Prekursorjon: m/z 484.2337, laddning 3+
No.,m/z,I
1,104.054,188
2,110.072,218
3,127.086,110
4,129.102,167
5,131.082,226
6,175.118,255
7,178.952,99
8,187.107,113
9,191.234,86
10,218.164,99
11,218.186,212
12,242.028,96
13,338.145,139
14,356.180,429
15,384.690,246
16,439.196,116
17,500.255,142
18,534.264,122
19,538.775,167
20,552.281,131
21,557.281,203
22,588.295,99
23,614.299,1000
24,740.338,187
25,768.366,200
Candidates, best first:
* AEHTLMGPGGSTHR (confident, 99%)
Mods: none
Molecular formula: C59H95N21O20S
Backbone bonds with an ion: 9 of 13
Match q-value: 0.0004
Organism: Mus musculus
Neutral mass: 1449.679 Da
Stretches of unproven order: A1-H3, S11-H13
Ion assignments: 104.054 = imm(M), 110.072 = imm(H), 175.118 = y(1), 338.145 = b(3), 356.180 = y(7)^2, 384.690 = y(8)^2, 439.196 = b(4), 500.255 = y(4), 534.264 = b(5)-H2O, 552.281 = b(5), 557.281 = y(5), 614.299 = y(6), 740.338 = b(7), 768.366 = y(8)

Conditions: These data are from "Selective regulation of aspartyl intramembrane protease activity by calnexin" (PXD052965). The sample under study is from Mus musculus. Testis lysed in 0.5% DDM, anti-SPPL2c sepharose immunoprecipitation, on-bead trypsin then Lys-C digestion, C18 desalting; nanoLC (120 min gradient) on Q Exactive HF, DDA Top10; Progenesis QIP label-free quantification. Experimental condition: material: testis; treatment: immunoprecipitation with anti-SPPL2c beads; extract: 0.5% DDM lysate, on-bead tryptic digest. The proteins underwent trypsin digestion. For these measurements the instrument was Q Exactive HF.